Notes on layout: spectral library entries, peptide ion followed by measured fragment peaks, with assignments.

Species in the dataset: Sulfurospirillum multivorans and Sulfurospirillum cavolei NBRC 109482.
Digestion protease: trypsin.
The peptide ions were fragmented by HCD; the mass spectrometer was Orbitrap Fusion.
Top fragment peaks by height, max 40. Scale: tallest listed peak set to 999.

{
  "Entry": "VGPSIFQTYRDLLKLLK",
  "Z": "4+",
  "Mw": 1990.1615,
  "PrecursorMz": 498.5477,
  "Mz": [104.05, 110.07, 120.08, 127.09, 129.10, 130.09, 136.08, 147.11, 155.08, 157.10, 173.13, 173.45, 175.09, 185.09, 199.18, 201.12, 223.16, 242.11, 251.15, 260.20, 373.28, 459.53, 459.78, 475.28, 501.37, 554.77, 612.36, 631.90, 632.40, 639.86, 695.93, 740.42, 760.45, 760.95, 769.46, 796.46, 826.00, 869.52, 949.56, 1037.54],
  "intensity": [85, 200, 455, 360, 651, 158, 97, 248, 203, 292, 490, 504, 101, 164, 114, 140, 99, 141, 108, 192, 146, 286, 267, 108, 111, 102, 196, 184, 218, 85, 268, 118, 85, 120, 999, 93, 333, 607, 145, 88],
  "ann": ["", "", "imm F", "int(GP-CO)", "a2", "y1-NH3", "imm Y", "y1", "int(GP)", "b2", "int(SI-CO)", "", "", "int(PS)", "", "int(SI)", "", "int(GPS)", "", "y2", "y3", "y15^4", "y15^4+i", "", "y4", "", "y15^3", "y10^2", "y10^2+i", "", "y11^2", "", "y12-H2O^2", "y12-H2O^2+i", "y12^2", "", "y13^2", "y14^2", "", ""]
}
Confidence in the match: 0.99

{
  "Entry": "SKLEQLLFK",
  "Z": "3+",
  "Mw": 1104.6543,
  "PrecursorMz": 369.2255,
  "Mz": [120.08, 129.07, 129.10, 130.05, 130.09, 147.11, 195.11, 197.13, 197.16, 198.12, 199.18, 215.14, 216.13, 227.18, 233.16, 240.10, 243.13, 261.16, 267.17, 270.18, 276.17, 294.18, 311.21, 318.69, 327.17, 329.22, 353.18, 371.19, 399.22, 407.27, 440.25, 458.26, 475.29, 520.35, 551.28, 568.31, 569.29, 586.32, 631.38, 742.41],
  "intensity": [350, 86, 999, 54, 401, 728, 66, 61, 42, 64, 95, 85, 280, 87, 243, 93, 111, 58, 66, 67, 120, 904, 226, 52, 140, 193, 50, 80, 73, 370, 185, 121, 112, 121, 76, 59, 50, 75, 92, 56],
  "ann": ["imm F", "", "y1-H2O", "", "y1-NH3", "y1", "", "", "", "b2-H2O", "int(LL-CO)", "int(LE-CO)", "b2", "int(LL)", "int(LF-CO)", "", "int(LE)", "int(LF)", "", "", "y2-H2O", "y2", "b3-H2O", "", "", "b3", "int(LEQ-H2O)", "int(LEQ)", "", "y3", "b4-H2O", "b4", "", "y4", "", "b5-H2O", "b5-NH3", "b5", "y5-NH3", ""]
}
Confidence in the match: 0.99

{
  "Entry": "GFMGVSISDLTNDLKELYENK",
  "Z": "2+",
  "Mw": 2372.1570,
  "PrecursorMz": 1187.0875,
  "Mz": [120.08, 129.10, 173.45, 173.46, 177.10, 205.10, 244.13, 261.16, 336.14, 372.19, 390.18, 390.20, 393.16, 416.23, 462.18, 464.23, 492.23, 553.26, 558.24, 575.26, 579.26, 666.35, 674.33, 795.39, 923.48, 941.48, 1019.52, 1036.57, 1085.04, 1085.54, 1151.59, 1178.58, 1265.64, 1366.69, 1479.77, 1594.80, 1630.92, 1681.83, 1794.91, 1881.94],
  "intensity": [274, 318, 401, 391, 215, 252, 236, 834, 282, 349, 230, 342, 999, 216, 311, 819, 437, 795, 281, 430, 424, 465, 251, 497, 367, 562, 465, 517, 243, 355, 244, 412, 328, 565, 377, 239, 247, 750, 204, 394],
  "ann": ["imm F", "y1-H2O", "", "", "a2", "b2", "y2-NH3", "y2", "b3", "y3-H2O", "", "y3", "b4", "", "", "a5", "b5", "y4", "", "", "b6", "y5", "b7-H2O", "y6", "y7", "y16^2", "y18^2", "y8", "y19^2", "y19^2+i", "y9", "prec-NH3^2", "y10", "y11", "y12", "y13", "", "y14", "y15", "y16"]
}
Confidence in the match: 0.99

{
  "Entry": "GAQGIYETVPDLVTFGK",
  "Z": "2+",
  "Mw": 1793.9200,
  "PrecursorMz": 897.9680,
  "Mz": [120.08, 129.07, 129.10, 136.08, 173.45, 186.09, 203.11, 204.13, 257.12, 271.18, 276.13, 282.14, 293.11, 297.12, 299.17, 314.15, 325.19, 326.17, 339.17, 351.20, 382.21, 399.23, 410.20, 425.24, 427.23, 452.25, 502.23, 508.28, 526.29, 551.32, 562.30, 664.40, 876.48, 901.44, 975.55, 1076.60, 1187.63, 1205.64, 1368.71, 1538.81],
  "intensity": [77, 83, 65, 117, 91, 90, 64, 113, 144, 65, 48, 54, 61, 52, 132, 544, 137, 72, 183, 102, 138, 305, 70, 80, 194, 337, 59, 69, 61, 121, 63, 138, 999, 55, 206, 319, 57, 261, 610, 81],
  "ann": ["imm F", "b2", "y1-H2O", "imm Y", "", "int(QG)", "", "y2", "b3", "", "", "", "int(YE)", "b4-NH3", "int(QGI)", "b4", "", "int(PDL)", "", "y3", "", "a5", "b5-NH3", "int(VPDL)", "b5", "y4", "", "", "int(PDLVT)", "y5", "", "y6", "y8", "b9-H2O", "y9", "y10", "y11-H2O", "y11", "y12", "y14"]
}
Confidence in the match: 0.99

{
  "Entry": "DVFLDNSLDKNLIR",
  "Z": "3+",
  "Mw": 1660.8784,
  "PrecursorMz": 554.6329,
  "Mz": [120.08, 127.09, 129.10, 136.08, 142.09, 147.11, 169.10, 173.13, 173.45, 175.12, 187.11, 201.12, 215.10, 233.17, 261.16, 309.18, 357.70, 376.19, 515.33, 536.81, 551.25, 585.81, 594.32, 617.34, 621.30, 639.31, 643.43, 650.87, 670.39, 714.40, 715.89, 724.40, 758.45, 763.41, 849.45, 871.54, 958.57, 1072.61, 1170.61, 1187.64],
  "intensity": [345, 47, 107, 64, 52, 51, 51, 43, 61, 120, 999, 48, 220, 229, 72, 88, 303, 43, 78, 153, 67, 46, 394, 223, 45, 147, 130, 396, 43, 416, 54, 608, 139, 67, 71, 88, 98, 63, 47, 126],
  "ann": ["imm F", "", "", "", "", "", "", "int(SL-CO)", "", "y1", "a2", "int(SL)", "b2", "int(FL-CO)", "int(FL)", "", "", "int(FLD)", "y4", "y9^2", "", "y10-NH3^2", "y10^2", "", "", "", "y5", "y11^2", "", "", "y12-NH3^2", "y12^2", "y6", "", "", "y7", "y8", "y9", "y10-NH3", "y10"]
}
Confidence in the match: 0.99